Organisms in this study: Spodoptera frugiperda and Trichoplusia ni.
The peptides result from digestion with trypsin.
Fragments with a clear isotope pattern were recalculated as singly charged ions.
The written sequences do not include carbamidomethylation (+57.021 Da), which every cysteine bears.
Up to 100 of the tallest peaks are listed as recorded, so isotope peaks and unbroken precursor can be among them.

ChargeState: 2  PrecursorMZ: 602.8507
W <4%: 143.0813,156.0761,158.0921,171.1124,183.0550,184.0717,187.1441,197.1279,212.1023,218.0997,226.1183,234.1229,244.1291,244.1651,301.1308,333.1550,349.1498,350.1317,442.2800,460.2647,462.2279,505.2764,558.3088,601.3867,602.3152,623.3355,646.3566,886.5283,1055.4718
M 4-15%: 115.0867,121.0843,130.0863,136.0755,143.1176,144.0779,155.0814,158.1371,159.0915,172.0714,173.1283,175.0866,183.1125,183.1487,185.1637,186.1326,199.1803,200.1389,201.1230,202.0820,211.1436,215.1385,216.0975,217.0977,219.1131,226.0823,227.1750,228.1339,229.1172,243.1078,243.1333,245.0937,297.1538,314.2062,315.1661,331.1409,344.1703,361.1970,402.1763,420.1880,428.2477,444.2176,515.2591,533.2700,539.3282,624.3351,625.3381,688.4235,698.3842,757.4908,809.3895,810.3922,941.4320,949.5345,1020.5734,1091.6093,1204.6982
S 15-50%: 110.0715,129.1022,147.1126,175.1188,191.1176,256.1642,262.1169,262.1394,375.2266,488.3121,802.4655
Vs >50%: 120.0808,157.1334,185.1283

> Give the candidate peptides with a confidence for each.
LAAFNSIILDK (confident, 99%)

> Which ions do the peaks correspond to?
  120.0808 immonium F
  185.1283 b2
  157.1334 a2
  191.1176 internal AF-28
  129.1022 y1-18
  147.1126 y1
  375.2266 y3
  488.3121 y4
  256.1642 b3
  262.1394 y2
  262.1169 internal FN
  802.4655 y7
  315.1661 internal NSI
  1020.5734 y9
  121.0843 immonium F iso1
  201.1230 internal SI
  949.5345 y8
  130.0863 y1-17
  219.1131 internal AF
  688.4235 y6
  199.1803 internal II-28
  420.1880 internal AFNS
  186.1326 b2 iso1
  1091.6093 y10
  428.2477 internal NSII
  173.1283 internal SI-28
  227.1750 internal II
  1204.6982 prec
  314.2062 internal SII
  297.1538 internal NSI-18
  115.0867 internal AA-28
  202.0820 internal NS
  331.1409 internal FNS-18
  158.1371 a2 iso1
  229.1172 internal LD
  183.1125 internal SI-18
  349.1498 internal FNS
  184.0717 internal NS-18
  244.1291 y2-18
  234.1229 internal FN-28
  333.1550 internal AFN
  143.0813 internal AA

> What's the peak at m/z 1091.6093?
The ion y10 accounts for m/z 1091.6093: the last 10 residues (AAFNSIILDK), charge 1+.

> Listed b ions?
b2 and b3.

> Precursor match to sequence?
Computed m/z 602.8504, giving +0.4 ppm error.